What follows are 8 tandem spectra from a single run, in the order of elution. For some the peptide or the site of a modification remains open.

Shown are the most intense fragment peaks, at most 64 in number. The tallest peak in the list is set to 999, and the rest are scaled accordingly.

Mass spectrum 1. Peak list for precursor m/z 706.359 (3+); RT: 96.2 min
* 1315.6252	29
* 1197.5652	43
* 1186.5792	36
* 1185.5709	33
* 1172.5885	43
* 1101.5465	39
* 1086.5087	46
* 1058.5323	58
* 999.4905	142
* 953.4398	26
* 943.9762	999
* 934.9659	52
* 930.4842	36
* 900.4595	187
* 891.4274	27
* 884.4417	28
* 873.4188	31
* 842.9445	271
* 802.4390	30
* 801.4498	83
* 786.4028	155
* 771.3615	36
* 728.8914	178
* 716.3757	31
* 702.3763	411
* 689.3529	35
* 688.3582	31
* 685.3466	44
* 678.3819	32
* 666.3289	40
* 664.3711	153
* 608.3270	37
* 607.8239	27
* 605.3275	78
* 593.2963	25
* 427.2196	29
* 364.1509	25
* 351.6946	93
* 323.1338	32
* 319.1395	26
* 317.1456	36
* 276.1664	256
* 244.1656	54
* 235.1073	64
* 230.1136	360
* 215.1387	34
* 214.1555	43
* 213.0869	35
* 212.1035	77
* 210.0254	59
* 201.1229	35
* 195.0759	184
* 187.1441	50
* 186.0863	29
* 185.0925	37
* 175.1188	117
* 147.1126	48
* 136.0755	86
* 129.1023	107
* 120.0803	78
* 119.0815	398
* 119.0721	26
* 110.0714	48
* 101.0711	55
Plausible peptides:
1) TQSDLDELRQEVPSIETR selected as M+1 99%
Chemical formula: C87H146N26O35 | Matched intensity: 68% | Residues whose order the peaks leave open: T1-Q2, R9-Q10, S14-E16
Ions assigned: 101.0711 = immonium Q | 175.1188 = y1 | 185.0925 = int(PS) | 201.1229 = int(SI) | 212.1035 = b2-H2O | 213.0869 = b2-NH3 | 230.1136 = b2 | 276.1664 = y2 | 317.1456 = b3 | 351.6946 = y6^2+ | 427.2196 = int(PSIE) | 605.3275 = y5 | 607.8239 = y10^2+ | 608.3270 = y10^2+ M+1 | 664.3711 = y11^2+ | 685.3466 = y6-NH3 | 702.3763 = y6 | 728.8914 = y12^2+ | 786.4028 = y13^2+ | 801.4498 = y7 | 842.9445 = y14^2+ | 900.4595 = y15^2+ | 930.4842 = y8 | 934.9659 = y16-H2O^2+ | 943.9762 = y16^2+ | 999.4905 = y17-NH3^2+ | 1058.5323 = p^2+ | 1186.5792 = b10 | 1315.6252 = b11

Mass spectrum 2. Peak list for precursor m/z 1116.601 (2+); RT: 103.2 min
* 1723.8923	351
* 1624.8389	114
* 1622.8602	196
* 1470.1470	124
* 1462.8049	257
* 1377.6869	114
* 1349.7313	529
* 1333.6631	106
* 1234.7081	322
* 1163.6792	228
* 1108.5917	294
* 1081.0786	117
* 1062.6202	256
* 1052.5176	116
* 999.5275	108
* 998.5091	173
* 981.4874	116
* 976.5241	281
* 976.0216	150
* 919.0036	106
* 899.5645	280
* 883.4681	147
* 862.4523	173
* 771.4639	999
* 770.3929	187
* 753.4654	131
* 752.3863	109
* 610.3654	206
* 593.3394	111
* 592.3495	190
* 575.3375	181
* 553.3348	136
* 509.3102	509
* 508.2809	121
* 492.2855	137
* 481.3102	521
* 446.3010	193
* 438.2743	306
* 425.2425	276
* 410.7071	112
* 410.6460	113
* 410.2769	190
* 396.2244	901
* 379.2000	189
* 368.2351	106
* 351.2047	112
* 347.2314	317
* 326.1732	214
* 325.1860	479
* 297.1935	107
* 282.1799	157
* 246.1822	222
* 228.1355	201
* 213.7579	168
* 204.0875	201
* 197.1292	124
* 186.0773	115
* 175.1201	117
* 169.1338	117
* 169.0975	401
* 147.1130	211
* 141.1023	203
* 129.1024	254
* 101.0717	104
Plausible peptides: not identified

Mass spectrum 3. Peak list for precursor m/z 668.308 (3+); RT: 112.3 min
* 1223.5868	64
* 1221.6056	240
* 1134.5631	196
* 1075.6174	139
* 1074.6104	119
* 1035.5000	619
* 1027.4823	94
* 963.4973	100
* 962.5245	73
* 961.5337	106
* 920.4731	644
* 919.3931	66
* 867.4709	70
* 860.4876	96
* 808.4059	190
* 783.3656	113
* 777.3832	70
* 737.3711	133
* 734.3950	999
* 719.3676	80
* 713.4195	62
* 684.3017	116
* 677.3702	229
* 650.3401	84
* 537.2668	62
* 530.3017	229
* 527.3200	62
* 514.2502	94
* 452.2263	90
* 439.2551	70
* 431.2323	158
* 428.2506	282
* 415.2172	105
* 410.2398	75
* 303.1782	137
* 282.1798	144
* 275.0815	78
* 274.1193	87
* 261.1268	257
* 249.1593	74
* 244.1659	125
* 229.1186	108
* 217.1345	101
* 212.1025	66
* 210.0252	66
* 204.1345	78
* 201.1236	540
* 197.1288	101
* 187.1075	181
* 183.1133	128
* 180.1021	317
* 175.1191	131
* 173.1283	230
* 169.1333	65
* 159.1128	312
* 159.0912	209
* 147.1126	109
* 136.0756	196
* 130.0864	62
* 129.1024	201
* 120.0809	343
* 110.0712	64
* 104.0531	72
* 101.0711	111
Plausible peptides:
1) SVNC(+57.02)VSVNDPFVM(+15.99)DAFGK selected as M+1 90%
Chemical formula: C86H132N22O29S2 | Matched intensity: 19% | Residues whose order the peaks leave open: S1-V2, N3-D9, P10-F11, D14-F16
Ions assigned: 104.0531 = immonium M | 120.0809 = immonium F | 129.1024 = y1-H2O | 130.0864 = y1-NH3 | 147.1126 = y1 | 159.1128 = a2 | 187.1075 = b2 | 204.1345 = y2 | 514.2502 = y9^2+ | 537.2668 = y5 | 684.3017 = y6 | 719.3676 = y7-CH4SO | 783.3656 = y7 | 963.4973 = y9-CH4SO | 1027.4823 = y9

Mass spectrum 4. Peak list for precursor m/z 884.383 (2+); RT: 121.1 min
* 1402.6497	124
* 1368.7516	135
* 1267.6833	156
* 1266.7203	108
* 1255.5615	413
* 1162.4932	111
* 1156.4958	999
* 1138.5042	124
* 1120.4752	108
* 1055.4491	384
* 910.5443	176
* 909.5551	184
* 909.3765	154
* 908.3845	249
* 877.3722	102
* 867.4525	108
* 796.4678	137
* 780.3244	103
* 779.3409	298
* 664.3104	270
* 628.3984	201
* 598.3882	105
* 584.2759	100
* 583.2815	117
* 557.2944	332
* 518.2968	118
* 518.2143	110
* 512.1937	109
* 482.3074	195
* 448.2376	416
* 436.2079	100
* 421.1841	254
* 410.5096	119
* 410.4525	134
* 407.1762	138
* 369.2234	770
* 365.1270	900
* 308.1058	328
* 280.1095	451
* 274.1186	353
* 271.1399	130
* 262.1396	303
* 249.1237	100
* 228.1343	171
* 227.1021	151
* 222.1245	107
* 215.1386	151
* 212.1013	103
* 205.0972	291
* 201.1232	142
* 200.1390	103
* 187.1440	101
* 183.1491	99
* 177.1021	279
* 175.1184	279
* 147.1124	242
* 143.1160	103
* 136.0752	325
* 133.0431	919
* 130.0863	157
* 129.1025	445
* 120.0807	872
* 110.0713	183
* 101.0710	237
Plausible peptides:
1) GFC(+57.02)FVTFEDTDSVDK selected as M+1 99%
Chemical formula: C78H111N17O28S | Matched intensity: 57% | Residues whose order the peaks leave open: G1-F2, T10-D11, S12-V13
Ions assigned: 120.0807 = immonium F | 129.1025 = y1-H2O | 130.0863 = y1-NH3 | 133.0431 = immonium C(cam) | 147.1124 = y1 | 177.1021 = a2 | 201.1232 = int(VT) | 205.0972 = b2 | 249.1237 = int(TF) | 262.1396 = y2 | 280.1095 = int(FC(+57.02)-CO) | 308.1058 = int(FC(+57.02)) | 365.1270 = b3 | 407.1762 = int(C(+57.02)FV) | 448.2376 = y4 | 512.1937 = b4 | 664.3104 = y6 | 779.3409 = y7 | 908.3845 = y8 | 1055.4491 = y9 | 1138.5042 = y10-H2O | 1156.4958 = y10 | 1255.5615 = y11 | 1402.6497 = y12

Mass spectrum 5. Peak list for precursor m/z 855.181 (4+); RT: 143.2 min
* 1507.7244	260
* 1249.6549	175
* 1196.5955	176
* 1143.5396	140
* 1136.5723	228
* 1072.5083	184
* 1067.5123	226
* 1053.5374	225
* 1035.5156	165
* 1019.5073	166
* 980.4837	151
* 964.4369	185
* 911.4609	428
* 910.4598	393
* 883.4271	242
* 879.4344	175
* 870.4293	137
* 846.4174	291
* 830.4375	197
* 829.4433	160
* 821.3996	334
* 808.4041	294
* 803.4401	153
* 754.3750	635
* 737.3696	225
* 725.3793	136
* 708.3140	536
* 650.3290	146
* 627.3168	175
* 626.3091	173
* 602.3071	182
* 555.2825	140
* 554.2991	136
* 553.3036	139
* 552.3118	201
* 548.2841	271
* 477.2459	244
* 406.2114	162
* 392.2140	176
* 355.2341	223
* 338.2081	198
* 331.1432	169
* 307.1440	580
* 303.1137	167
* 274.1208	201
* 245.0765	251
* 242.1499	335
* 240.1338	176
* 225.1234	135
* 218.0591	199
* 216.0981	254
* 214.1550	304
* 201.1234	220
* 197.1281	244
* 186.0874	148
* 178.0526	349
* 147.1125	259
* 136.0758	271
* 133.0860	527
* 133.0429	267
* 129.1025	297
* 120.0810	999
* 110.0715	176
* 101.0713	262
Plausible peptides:
1) VGGERFEAPEALFQPHLINVEGDGVAEM(+15.99)LFK selected as M+2 85%
Chemical formula: C154H235N39O47S | Matched intensity: 29% | Residues whose order the peaks leave open: V1-A8, P9-E10, L12-H16, L17-N19, V20-D23, G24-V25, A26-E27, M28-F30
Ions assigned: 101.0713 = immonium Q | 110.0715 = immonium H | 120.0810 = immonium F | 129.1025 = a2 | 147.1125 = y1 | 554.2991 = y4 | 754.3750 = y6 | 846.4174 = b8 | 883.4271 = b16^2+ | 910.4598 = y8 | 911.4609 = y8 M+1 | 1053.5374 = b19^2+ | 1072.5083 = b10 | 1143.5396 = b11

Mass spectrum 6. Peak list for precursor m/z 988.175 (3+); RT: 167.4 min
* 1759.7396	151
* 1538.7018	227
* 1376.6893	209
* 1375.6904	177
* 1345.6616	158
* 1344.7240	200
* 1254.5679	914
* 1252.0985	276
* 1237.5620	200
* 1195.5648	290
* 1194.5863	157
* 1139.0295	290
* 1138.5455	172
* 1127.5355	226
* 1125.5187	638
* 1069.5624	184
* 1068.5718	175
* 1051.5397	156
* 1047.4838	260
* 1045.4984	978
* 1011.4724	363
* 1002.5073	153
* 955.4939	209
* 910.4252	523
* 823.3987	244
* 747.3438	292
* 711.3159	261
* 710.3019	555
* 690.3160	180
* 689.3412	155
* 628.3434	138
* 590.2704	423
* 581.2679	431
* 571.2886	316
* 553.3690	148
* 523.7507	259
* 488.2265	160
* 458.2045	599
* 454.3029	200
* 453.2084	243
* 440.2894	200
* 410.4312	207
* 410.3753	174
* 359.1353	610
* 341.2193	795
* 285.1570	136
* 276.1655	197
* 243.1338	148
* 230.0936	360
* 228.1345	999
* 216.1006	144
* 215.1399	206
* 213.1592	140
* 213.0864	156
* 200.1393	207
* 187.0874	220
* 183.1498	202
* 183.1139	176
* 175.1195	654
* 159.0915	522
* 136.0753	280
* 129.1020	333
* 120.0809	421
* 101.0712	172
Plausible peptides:
1) LNILVNC(+57.02)AGILELGNIENTSLEQYDR selected as M+1 98%
Chemical formula: C127H209N35O44S | Matched intensity: 47% | Residues whose order the peaks leave open: L1-N2, N6-G9, L11-L13, G14-I16, Y24-D25
Ions assigned: 101.0712 = immonium Q | 136.0753 = immonium Y | 175.1195 = y1 | 200.1393 = a2 | 213.1592 = int(LV) | 215.1399 = int(LE-CO) | 228.1345 = b2 | 243.1338 = int(LE) | 285.1570 = int(LGN) | 341.2193 = b3 | 440.2894 = int(NILV) | 453.2084 = y3 | 454.3029 = b4 | 553.3690 = b5 | 581.2679 = y4 | 710.3019 = y5 | 823.3987 = y6 | 910.4252 = y7 | 955.4939 = b9 | 1011.4724 = y8 | 1051.5397 = b10-NH3 | 1068.5718 = b10 | 1125.5187 = y9 | 1139.0295 = y20-H2O^2+ | 1254.5679 = y10 | 1538.7018 = y13

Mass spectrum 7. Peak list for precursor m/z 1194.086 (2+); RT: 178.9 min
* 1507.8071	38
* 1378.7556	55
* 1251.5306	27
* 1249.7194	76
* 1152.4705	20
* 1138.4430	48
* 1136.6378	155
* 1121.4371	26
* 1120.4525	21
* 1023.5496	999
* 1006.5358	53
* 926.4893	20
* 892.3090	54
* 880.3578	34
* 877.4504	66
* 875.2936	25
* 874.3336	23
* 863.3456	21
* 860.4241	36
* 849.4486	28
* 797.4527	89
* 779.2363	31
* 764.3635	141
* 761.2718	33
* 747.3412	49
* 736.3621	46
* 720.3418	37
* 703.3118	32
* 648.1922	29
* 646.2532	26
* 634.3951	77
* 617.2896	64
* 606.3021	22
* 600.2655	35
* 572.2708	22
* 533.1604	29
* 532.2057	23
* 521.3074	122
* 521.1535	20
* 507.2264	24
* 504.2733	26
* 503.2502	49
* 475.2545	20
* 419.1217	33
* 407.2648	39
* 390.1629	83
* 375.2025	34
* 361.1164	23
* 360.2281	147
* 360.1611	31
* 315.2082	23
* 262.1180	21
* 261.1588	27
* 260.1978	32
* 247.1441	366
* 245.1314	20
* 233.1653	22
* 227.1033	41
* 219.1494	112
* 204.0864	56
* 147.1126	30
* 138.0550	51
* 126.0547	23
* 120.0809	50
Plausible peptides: none found

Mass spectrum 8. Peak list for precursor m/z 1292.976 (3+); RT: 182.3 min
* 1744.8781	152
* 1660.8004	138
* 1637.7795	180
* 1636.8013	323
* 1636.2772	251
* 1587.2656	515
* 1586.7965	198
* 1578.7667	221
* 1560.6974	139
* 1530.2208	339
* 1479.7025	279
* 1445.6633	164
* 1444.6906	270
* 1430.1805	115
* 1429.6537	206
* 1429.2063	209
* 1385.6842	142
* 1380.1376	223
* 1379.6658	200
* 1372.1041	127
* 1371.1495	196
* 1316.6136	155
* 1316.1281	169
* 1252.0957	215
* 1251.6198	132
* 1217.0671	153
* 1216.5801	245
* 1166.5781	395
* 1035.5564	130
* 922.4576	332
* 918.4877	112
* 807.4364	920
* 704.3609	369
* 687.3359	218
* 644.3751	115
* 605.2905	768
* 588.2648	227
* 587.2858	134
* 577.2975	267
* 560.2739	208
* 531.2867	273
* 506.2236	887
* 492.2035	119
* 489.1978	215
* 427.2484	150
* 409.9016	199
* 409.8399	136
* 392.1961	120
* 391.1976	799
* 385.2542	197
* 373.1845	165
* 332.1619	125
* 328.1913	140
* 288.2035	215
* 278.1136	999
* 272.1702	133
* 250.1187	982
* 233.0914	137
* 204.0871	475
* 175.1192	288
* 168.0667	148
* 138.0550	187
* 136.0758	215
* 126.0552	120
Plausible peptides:
1) NYLDVVLTTVQQATQAQVDKTDYDMIDYLNELR selected as M+1 55%
2) NYLDVVLTTVQQATQAQ(+0.98)VDKTDYDMIDYLNELR 20%
3) NYLDVVLTTVQQATQ(+0.98)AQVDKTDYDMIDYLNELR 20%
Either deamidation, or the instrument picked a heavier isotope.
Ions assigned (first sequence): 136.0758 = immonium Y | 175.1192 = y1 | 250.1187 = a2 | 278.1136 = b2 | 288.2035 = y2 | 373.1845 = b3-H2O | 391.1976 = b3 | 489.1978 = b4-NH3 | 506.2236 = b4 | 531.2867 = y4 | 577.2975 = a5 | 587.2858 = b5-H2O | 588.2648 = b5-NH3 | 605.2905 = b5 | 644.3751 = y5 | 687.3359 = b6-NH3 | 704.3609 = b6 | 807.4364 = y6 | 918.4877 = b8 | 922.4576 = y7 | 1035.5564 = y8 | 1166.5781 = y9 | 1371.1495 = y23-NH3^2+ | 1379.6658 = y23^2+ | 1429.2063 = y24^2+ | 1444.6906 = y11 | 1479.7025 = y25^2+ | 1530.2208 = y26^2+ | 1586.7965 = y27^2+

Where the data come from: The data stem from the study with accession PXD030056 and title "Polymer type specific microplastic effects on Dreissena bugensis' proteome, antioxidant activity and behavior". The material is from Dreissena rostriformis bugensis. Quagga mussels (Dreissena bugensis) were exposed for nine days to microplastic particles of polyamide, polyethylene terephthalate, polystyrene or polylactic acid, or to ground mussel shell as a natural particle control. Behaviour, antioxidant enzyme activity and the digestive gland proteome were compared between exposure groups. Conditions of this sample: material: digestive gland. The peptides come from proteins digested with trypsin. Mass spectrometer used: Q Exactive HF-X.